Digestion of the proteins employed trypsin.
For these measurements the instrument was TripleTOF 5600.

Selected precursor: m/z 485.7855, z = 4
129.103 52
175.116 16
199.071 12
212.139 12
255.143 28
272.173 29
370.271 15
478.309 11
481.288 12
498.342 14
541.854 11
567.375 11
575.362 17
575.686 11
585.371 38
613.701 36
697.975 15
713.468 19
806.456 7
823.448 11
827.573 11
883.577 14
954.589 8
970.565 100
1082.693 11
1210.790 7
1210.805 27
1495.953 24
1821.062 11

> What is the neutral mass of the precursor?
M = (m/z − 1.00728) × 4 = 1939.113 Da.

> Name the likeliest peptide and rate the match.
TDNNTALKKAGLKVTLPR
Confidence: 99%

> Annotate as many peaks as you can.
precursor^2 970.565, y5 585.371, y17^3 613.701, y2 272.173, y2-NH3 255.143, y11 1210.805, y14 1495.953, y6 713.468, y16^3 575.362, y1 175.116, y13^2 697.975, y8 883.577, precursor-H2O^4 481.288, b2-H2O 199.071, y10^2 541.854, y10 1082.693, y17-H2O 1821.062

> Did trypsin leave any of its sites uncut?
The chain stayed uncut after K8, K9 and K13, which makes 3.